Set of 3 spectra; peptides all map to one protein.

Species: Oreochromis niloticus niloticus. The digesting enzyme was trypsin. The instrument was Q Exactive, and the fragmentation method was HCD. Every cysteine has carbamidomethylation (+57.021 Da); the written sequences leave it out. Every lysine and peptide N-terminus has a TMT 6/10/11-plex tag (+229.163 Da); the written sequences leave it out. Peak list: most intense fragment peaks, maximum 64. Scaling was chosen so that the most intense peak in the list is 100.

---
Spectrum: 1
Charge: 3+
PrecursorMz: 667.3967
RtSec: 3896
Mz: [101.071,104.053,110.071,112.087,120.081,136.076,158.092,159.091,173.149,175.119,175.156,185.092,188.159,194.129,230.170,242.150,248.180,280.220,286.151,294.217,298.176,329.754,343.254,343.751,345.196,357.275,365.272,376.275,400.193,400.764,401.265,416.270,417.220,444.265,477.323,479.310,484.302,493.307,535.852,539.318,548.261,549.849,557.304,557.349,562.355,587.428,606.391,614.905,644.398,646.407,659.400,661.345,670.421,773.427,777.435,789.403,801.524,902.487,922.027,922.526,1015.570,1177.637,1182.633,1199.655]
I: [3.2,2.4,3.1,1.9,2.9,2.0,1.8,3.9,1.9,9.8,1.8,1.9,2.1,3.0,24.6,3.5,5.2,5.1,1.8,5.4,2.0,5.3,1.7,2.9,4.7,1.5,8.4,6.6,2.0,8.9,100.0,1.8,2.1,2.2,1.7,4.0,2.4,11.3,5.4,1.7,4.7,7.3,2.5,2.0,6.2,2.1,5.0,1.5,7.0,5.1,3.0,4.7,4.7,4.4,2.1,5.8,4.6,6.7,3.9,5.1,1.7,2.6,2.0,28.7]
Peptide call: KVDPSILQIMNQR 0.99
Fragment matches: b3++ 401.27 | y10 1199.66 | tag ion 230.17 | b5++ 493.31 | y1 175.12 | b6++ 549.85 | y7 902.49 | y6 789.40 | b1++ 294.22 | b7++ 606.39 | y5 661.35 | y4 548.26 | b8++ 670.42 | b3 801.52 | internal LQ 242.15 | imm(Q) 101.07 | b2++ 343.75 | b5-H2O++ 484.30 | imm(M) 104.05 | b1 587.43 | y3 417.22 | internal PSI 298.18 | y10-NH3 1182.63 | y3-NH3 400.19 | internal PS 185.09 | imm(R-NH3) 112.09 | y2-NH3 286.15 | y1-NH3 158.09 | internal PSILQ 539.32 | y8 1015.57

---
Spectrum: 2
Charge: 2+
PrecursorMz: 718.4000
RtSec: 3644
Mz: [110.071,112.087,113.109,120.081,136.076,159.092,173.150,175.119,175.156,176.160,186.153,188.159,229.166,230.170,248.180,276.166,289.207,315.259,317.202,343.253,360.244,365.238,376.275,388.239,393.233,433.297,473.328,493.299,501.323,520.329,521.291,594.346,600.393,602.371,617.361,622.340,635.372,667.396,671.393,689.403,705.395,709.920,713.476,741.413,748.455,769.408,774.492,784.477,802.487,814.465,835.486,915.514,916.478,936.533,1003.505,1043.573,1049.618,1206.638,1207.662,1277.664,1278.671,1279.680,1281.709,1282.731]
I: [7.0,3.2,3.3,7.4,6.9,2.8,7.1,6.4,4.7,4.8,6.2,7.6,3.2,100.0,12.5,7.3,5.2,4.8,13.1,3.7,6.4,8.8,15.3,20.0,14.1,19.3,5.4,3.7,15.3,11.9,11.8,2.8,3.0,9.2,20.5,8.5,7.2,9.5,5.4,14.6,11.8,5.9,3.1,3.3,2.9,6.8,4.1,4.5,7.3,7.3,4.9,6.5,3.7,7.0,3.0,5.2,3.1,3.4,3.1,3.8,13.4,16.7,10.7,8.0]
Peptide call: YQTFFSGK 0.99
Fragment matches: tag ion 230.17 | y2 433.30 | y1 376.28 | b1 393.23 | y3 520.33 | b2 521.29 | y4 667.40 | a1 365.24 | b3 622.34 | imm(F) 120.08 | y5 814.47 | imm(Y) 136.08 | b4 769.41 | y6 915.51 | y7 1043.57 | a2 493.30 | b5 916.48 | a4 741.41 | b6 1003.51 | a3 594.35

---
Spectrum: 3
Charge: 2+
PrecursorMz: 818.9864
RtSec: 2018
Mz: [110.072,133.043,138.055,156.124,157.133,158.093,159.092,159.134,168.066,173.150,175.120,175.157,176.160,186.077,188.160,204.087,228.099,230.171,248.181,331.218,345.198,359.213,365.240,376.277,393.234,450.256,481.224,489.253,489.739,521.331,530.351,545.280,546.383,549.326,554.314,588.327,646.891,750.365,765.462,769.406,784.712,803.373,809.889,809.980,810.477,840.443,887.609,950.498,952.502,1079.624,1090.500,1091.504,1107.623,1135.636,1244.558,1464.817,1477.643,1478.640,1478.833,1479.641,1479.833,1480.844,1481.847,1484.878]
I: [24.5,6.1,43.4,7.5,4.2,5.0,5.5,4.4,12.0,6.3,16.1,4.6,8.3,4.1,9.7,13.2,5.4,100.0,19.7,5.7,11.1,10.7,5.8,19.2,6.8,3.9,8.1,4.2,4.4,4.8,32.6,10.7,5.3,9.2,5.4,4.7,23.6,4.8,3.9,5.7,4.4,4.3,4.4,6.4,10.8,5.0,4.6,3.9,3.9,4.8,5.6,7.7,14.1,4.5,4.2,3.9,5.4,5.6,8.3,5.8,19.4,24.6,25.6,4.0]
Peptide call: DGSFNKPGK 0.98
Fragment matches: tag ion 230.17 | y3 530.35 | y8++ 646.89 | y1 376.28 | b6 1107.62 | b1 345.20 | precursor-NH3++ 810.48 | precursor-H2O++ 809.98 | b6++ 554.31 | b5 750.37 | a6 1079.62 | y4 887.61 | b3 489.25

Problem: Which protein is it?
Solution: N-acetylglucosamine-6-sulfatase (gnsb, A0A669DMU6).

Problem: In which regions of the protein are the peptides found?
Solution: YQTFFSGK (85-92), DGSFNKPGK (199-207), KVDPSILQIMNQR (432-444).

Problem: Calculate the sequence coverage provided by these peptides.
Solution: 6% of the protein: 30 of 480 residues.